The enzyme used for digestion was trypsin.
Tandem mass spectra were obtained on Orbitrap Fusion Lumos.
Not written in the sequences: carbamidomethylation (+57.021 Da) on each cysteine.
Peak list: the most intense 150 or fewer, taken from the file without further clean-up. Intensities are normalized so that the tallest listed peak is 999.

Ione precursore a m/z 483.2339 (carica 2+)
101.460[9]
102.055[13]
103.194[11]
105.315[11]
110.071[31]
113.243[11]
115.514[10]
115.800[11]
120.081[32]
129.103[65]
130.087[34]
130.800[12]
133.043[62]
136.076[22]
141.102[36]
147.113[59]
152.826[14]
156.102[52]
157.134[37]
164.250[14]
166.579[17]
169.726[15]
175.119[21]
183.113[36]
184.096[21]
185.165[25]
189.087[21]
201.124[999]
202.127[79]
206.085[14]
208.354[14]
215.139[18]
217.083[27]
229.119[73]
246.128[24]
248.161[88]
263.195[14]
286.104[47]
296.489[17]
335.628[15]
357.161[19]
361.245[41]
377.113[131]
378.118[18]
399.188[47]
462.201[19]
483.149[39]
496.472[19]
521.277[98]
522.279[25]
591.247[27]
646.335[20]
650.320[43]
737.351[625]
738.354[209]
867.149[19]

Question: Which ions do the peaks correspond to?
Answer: 201.12 is a(2) | 737.35 is y(6) | 738.35 is y(6) iso1 | 377.11 is int(SEC) | 521.28 is y(4) | 248.16 is y(2) | 202.13 is a(2) iso1 | 229.12 is b(2) | 129.10 is y(1)-H2O | 133.04 is C(cam) immonium | 147.11 is y(1) | 650.32 is y(5) | 361.25 is y(3) | 130.09 is y(1)-NH3 | 217.08 is int(SE) | 522.28 is y(4) iso1 | 189.09 is int(SE-CO) | 378.12 is int(SEC) iso1 | 215.14 is int(IT) | 102.06 is E immonium

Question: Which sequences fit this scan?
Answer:
1. DISECITK (confidence 99%)

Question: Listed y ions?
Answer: y1, y2, y3, y4, y5 and y6.